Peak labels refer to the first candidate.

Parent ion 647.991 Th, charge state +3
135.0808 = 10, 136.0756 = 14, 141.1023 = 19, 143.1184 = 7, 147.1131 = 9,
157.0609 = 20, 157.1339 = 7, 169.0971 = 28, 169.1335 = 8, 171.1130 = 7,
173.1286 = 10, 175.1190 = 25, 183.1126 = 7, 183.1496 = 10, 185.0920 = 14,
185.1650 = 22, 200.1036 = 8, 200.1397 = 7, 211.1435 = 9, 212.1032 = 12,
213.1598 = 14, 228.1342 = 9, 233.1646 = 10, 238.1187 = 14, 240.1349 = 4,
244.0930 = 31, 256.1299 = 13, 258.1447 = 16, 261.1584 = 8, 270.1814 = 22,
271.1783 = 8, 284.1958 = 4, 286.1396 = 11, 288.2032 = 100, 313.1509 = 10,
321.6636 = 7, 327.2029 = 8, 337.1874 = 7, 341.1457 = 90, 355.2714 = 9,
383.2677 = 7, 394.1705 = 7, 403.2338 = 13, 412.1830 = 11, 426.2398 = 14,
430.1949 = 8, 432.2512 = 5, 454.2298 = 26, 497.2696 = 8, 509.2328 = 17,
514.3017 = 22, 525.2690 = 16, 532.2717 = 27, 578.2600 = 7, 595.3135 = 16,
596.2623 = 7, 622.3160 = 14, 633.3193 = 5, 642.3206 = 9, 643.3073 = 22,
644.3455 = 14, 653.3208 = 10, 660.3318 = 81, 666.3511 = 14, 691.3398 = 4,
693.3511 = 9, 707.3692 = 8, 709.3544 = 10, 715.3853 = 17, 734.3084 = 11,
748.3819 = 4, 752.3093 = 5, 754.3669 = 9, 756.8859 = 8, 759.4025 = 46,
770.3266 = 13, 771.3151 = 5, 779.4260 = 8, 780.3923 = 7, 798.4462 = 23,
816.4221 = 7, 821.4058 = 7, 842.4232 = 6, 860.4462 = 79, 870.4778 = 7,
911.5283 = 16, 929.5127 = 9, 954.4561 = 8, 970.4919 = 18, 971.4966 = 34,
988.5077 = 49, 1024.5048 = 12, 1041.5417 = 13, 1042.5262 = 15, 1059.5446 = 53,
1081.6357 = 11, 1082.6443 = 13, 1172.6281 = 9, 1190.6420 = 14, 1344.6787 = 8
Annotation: 175.1190 y1; 288.2032 y2; 403.2338 y3; 532.2717 y4; 660.3318 y5; 759.4025 y6; 860.4462 y7; 988.5077 y8; 1059.5446 y9; 1172.6281 y10; 1344.6787 y11; 756.8859 y13++; 430.1949 b5; 770.3266 b8; 954.4561 b10; 271.1783 y2-NH3; 643.3073 y5-NH3; 321.6636 y5-H2O++; 970.4919 y8-H2O; 1041.5417 y9-H2O; 1042.5262 y9-NH3; 748.3819 y13-NH3++; 157.0609 b2-H2O; 244.0930 b3-H2O; 341.1457 b4-H2O; 412.1830 b5-H2O; 509.2328 b6-H2O; 642.3206 p-NH3+++; 141.1023 int. PA-CO; 169.0971 int. PA; 185.0920 int. SP; 200.1036 int. AQ; 200.1397 int. VQ-CO; 228.1342 int. VQ; 238.1187 int. SPA-H2O; 240.1349 int. APA; 256.1299 int. SPA; 258.1447 int. D(cam)I-CO; 286.1396 int. D(cam)I; 337.1874 int. PAPA; 454.2298 int. PAD(cam)I; 525.2690 int. PAD(cam)IA; 622.3160 int. PAPAD(cam)I
Rank 1: SSSPAPAD(cam)IAQTVQEDLR
Estimated confidence: 90%
Modified residues: carbamidomethylation on D8
Molecular formula: C80H132N24O32
Share of listed intensity explained: 62%
Bonds covered: 12 of 17
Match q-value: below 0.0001
From protein: Ras GTPase-activating protein-binding protein 1 (G3BP1, Q13283)
Protein positions: 230-247
Residues whose order the peaks leave open: S1-A5, P6-A7

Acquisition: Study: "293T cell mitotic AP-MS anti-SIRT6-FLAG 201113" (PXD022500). Organism of origin: Homo sapiens. Sample details: strain: HEK293T; material: cells; treatment: paclitaxel (mitotic arrest); time: mitosis; medium: DMEM with 10% fetal bovine serum; extract: anti-FLAG immunoprecipitation, in-gel digest. Cleavage enzyme: trypsin. Fragment spectra were generated by HCD and measured on Q Exactive HF.